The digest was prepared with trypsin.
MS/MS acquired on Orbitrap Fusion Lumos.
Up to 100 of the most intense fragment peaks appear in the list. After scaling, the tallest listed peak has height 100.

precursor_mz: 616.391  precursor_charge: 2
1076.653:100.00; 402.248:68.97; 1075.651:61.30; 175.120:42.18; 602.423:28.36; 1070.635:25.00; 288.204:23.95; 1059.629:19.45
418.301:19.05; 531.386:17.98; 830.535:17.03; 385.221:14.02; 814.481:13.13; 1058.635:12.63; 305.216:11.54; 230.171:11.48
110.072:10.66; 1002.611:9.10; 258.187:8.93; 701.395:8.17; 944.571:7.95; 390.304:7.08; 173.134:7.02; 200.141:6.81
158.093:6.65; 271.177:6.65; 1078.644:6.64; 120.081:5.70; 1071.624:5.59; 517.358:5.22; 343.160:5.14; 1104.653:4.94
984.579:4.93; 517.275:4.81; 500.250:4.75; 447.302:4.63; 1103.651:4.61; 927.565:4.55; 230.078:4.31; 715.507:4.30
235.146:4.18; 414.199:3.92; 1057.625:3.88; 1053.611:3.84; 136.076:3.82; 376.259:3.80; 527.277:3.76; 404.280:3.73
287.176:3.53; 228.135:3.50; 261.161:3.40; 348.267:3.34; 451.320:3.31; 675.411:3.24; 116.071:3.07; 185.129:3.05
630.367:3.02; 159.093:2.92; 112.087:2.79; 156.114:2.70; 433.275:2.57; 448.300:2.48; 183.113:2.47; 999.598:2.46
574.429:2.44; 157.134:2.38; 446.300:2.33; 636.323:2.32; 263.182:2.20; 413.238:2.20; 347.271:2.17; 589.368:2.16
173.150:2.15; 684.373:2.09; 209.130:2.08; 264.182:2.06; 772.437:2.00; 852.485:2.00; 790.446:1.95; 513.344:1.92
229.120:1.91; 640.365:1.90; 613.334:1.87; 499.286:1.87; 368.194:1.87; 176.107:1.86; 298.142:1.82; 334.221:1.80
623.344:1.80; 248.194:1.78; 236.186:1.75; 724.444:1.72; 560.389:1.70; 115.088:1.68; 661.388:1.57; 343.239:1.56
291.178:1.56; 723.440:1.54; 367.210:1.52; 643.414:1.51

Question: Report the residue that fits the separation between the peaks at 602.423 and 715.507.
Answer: The residue mass of leucine or isoleucine (L/I) is 113.084, which matches the gap of 113.084.

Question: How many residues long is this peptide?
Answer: The peptide has 8 residues.

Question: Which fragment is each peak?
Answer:
112.087 imm R-NH3
158.093 y1-NH3
175.120 y1
271.177 y2-NH3
288.204 y2
305.216 intact tag
385.221 y3-NH3
390.304 a1
402.248 y3
413.238 int LAID
414.199 int AIDN
418.301 b1
500.250 y4-NH3
517.275 y4
531.386 b2
574.429 a3
602.423 b3
613.334 y5-NH3
684.373 y6-NH3
701.395 y6
715.507 b4
814.481 y7
830.535 b5
944.571 b6

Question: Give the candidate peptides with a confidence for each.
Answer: (+304.21)-LLAIDNIR
Conf.: firm, 99%
Other candidates: nothing close

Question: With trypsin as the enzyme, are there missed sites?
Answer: No, none.

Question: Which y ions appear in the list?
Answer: y1, y2, y3, y4, y6 and y7.

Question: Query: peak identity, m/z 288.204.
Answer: The peak at m/z 288.204 comes from y2, that is, the last 2 residues (IR), charge 1+.

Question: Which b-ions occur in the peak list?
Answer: b1, b2, b3, b4, b5 and b6.